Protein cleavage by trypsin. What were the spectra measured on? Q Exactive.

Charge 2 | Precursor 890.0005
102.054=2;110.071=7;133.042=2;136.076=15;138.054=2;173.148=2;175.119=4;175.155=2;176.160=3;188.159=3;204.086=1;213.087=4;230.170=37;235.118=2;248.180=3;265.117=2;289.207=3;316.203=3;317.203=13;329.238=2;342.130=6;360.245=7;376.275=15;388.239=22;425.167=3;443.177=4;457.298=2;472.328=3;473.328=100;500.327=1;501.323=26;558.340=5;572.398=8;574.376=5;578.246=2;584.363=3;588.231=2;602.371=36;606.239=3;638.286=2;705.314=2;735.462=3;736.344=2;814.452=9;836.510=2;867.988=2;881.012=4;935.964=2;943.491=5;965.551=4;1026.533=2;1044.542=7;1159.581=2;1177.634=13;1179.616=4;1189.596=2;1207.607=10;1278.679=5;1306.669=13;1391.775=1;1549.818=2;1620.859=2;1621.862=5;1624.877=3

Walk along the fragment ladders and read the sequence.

The 2+ precursor at m/z 890.0005 corresponds to a neutral mass of 1777.986 Da.

y series, read from the C-terminus, starting from water plus a proton (19.018):
y1 376.275: +357.257 = K(+229.16)
y2 473.328: +97.053 = P
y3 572.398: +99.070 = V
y4 735.462: +163.064 = Y
y5 836.510: +101.048 = T
y6 965.551: +129.041 = E
y8 1177.634: +212.083 = a gap, perhaps D + P
y9 1278.679: +101.045 = T
y10 1391.775: +113.096 = L/I
From the last y ion to the whole peptide (MH+): 387.22 = a gap, perhaps A + S, or G + T, after taking off the terminal +229.16

Stepping through the b ions from the N-terminus, beginning from a proton (1.007):
b1 317.203: +316.196 = S with the terminal +229.16
b2 388.239: +71.036 = A
b3 501.323: +113.084 = L/I
b4 602.371: +101.048 = T
b6 814.452: +212.081 = a gap, perhaps D + P
b7 943.491: +129.039 = E
b8 1044.542: +101.051 = T
b9 1207.607: +163.065 = Y
b10 1306.669: +99.062 = V
Whole peptide (MH+, less water) minus the last b ion: 454.31 = a gap, perhaps K(+229.16) + P

Putting the steps together: (tmt)-SALT{212.081}ETYVPK(tmt). This is not a full sequence. L = Leu or Ile.

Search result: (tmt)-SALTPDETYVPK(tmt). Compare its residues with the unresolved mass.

PD accounts for the 212.081 gap (calc. 212.080).
Total: 1777.987 Da calculated, 1777.986 Da from the precursor.

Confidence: 99%
Labelled peaks:
y2	473.328
tag ion	230.170
b4	602.371
b3	501.323
b2	388.239
imm. Y	136.076
y1	376.275
b1	317.203
y8	1177.634
b10	1306.669
b9	1207.607
b6	814.452
y3	572.398
a2	360.245
b8	1044.542
internal-PDE	342.130
a4	574.376
b7	943.491
y9	1278.679
internal-TPDE	443.177
y6	965.551
internal-PD	213.087
a9	1179.616
a1	289.207
b4-H2O	584.363
y4	735.462
internal-PDETY	606.239
y5	836.510
b9-H2O	1189.596
b8-H2O	1026.533
internal-TY	265.117
imm. E	102.054
internal-PDETYV	705.314
y10	1391.775